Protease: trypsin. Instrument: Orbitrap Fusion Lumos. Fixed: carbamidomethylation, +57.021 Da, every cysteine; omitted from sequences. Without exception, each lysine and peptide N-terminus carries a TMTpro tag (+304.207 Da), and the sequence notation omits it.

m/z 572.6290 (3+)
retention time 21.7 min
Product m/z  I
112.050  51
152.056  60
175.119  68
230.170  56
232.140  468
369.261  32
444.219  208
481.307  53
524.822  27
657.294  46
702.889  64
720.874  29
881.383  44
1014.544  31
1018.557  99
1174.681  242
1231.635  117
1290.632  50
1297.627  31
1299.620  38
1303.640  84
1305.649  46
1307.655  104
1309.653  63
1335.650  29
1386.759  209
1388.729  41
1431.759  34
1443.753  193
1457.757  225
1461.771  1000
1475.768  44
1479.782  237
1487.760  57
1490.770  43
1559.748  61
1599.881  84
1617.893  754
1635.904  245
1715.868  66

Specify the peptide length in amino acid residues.
10 residues.

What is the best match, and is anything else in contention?
KSHSGS(+79.97)PDGR
Chance of being right: 98%
Not ruled out: none found

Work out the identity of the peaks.
175.119  y1
232.140  y2
444.219  y4
369.261  b1++
481.307  b3++
524.822  b4++
657.294  y7-H3PO4
881.383  y9-H3PO4
1174.681  b6-H3PO4
1386.759  b8-H3PO4
1715.868  parent

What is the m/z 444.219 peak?
m/z 444.219: y4, the last 4 residues (PDGR), charge 1+.